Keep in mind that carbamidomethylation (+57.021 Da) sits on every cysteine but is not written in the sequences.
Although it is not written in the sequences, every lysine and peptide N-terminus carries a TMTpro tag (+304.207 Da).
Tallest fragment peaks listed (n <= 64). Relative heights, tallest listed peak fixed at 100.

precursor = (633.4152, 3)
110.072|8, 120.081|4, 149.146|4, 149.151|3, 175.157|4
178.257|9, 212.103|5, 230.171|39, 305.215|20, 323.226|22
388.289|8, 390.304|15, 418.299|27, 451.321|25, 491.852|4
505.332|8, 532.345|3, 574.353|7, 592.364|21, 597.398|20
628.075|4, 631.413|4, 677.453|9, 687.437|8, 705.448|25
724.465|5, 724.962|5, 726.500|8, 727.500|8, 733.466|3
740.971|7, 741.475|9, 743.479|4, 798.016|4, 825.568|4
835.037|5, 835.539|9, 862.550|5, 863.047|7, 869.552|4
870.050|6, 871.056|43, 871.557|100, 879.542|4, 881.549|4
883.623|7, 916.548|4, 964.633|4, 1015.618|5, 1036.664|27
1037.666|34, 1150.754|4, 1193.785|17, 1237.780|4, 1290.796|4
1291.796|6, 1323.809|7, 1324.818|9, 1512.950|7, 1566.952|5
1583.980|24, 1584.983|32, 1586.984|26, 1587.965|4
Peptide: ISSLPNVKK (prob. 99%)
Modified residues: only the fixed ones; Calculated monoisotopic mass: 1897.2182 Da; Explained intensity: 33%; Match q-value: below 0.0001; Order not shown by the fragments: P5-N6
Peak annotations:
110.072|8 = ?, 120.081|4 = ?, 149.146|4 = ?, 149.151|3 = ?, 175.157|4 = ?
178.257|9 = ?, 212.103|5 = ?, 230.171|39 = ?, 305.215|20 = tag ion, 323.226|22 = ?
388.289|8 = ?, 390.304|15 = a_1, 418.299|27 = b_1, 451.321|25 = y_1, 491.852|4 = y_3^2+
505.332|8 = b_2, 532.345|3 = ?, 574.353|7 = b_3-18, 592.364|21 = b_3, 597.398|20 = y_5^2+
628.075|4 = ?, 631.413|4 = ?, 677.453|9 = a_4, 687.437|8 = b_4-18, 705.448|25 = b_4
724.465|5 = b_8^2+, 724.962|5 = b_8^2+ 13C, 726.500|8 = ?, 727.500|8 = ?, 733.466|3 = ?
740.971|7 = y_8^2+, 741.475|9 = y_8^2+ 13C, 743.479|4 = internal PNVK, 798.016|4 = ?, 825.568|4 = ?
835.037|5 = ?, 835.539|9 = ?, 862.550|5 = ?, 863.047|7 = ?, 869.552|4 = ?
870.050|6 = ?, 871.056|43 = ?, 871.557|100 = ?, 879.542|4 = ?, 881.549|4 = ?
883.623|7 = y_2, 916.548|4 = b_6, 964.633|4 = ?, 1015.618|5 = b_7, 1036.664|27 = ?
1037.666|34 = ?, 1150.754|4 = ?, 1193.785|17 = y_5, 1237.780|4 = ?, 1290.796|4 = ?
1291.796|6 = ?, 1323.809|7 = ?, 1324.818|9 = ?, 1512.950|7 = ?, 1566.952|5 = ?
1583.980|24 = ?, 1584.983|32 = ?, 1586.984|26 = ?, 1587.965|4 = ?

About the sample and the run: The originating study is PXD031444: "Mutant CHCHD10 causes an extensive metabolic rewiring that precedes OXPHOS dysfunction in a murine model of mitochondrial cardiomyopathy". Sampled organism(s): Mus musculus. Experimental condition: material: heart. Peptides were produced with trypsin as the protease. Tandem mass spectra were obtained on Orbitrap Fusion Lumos by means of HCD fragmentation.